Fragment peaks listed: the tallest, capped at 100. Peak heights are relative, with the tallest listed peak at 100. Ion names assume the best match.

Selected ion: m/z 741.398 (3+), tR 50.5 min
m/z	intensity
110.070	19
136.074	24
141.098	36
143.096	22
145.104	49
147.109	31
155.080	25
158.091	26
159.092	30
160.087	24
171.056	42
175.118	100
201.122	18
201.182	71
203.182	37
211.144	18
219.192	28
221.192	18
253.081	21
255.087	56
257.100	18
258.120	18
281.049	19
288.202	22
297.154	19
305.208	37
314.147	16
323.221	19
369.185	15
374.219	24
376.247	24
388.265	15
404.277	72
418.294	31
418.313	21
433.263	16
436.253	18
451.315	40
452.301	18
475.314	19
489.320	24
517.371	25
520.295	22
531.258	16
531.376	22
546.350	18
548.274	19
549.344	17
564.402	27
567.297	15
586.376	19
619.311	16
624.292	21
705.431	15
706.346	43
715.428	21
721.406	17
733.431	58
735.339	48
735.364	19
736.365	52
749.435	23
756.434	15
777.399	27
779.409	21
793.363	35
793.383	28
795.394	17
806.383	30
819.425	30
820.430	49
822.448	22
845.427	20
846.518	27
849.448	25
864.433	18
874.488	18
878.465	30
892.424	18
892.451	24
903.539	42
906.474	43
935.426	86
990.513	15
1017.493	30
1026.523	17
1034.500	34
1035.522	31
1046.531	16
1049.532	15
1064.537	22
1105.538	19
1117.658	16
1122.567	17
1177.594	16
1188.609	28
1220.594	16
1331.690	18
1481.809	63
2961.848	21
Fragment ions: 175.12 y1, 288.20 y2, 548.27 y4, 619.31 y5, 706.35 y6, 819.43 y7, 906.47 y8, 1105.54 y10, 1220.59 y11, 404.28 b1, 517.37 b2, 733.43 b4, 846.52 b5, 903.54 b6, 1117.66 b8, 158.09 y1-NH3, 531.26 y4-NH3, 1017.49 y9-NH3, 736.37 y14-H2O^2+, 586.38 b3-H2O, 715.43 b4-H2O, 305.21 tag ion
Top candidate: [iTRAQ8plex]-VLSELGVDAQSLSAMEIR
How sure: 99%
Mods: an iTRAQ 8-plex tag on the N-terminus; Formula: C88[13C]7H164N25[15N]O32S; Monoisotopic mass: 2221.1931 Da; Measured neutral mass: 2221.172 Da

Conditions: The sample material stems from Mus musculus. Sample conditions: material: cultured fibroblast cells; time: 24 h treatment; medium: DMEM with 10% fetal bovine serum; mixed in run: normal NIH-3T3 and Ras-transformed NIH-3T3 cells treated with vehicle (DMSO), geldanamycin, PU-H71 or pochoxime A. Proteolysis was carried out with trypsin. Tandem mass spectra were obtained on TripleTOF 5600.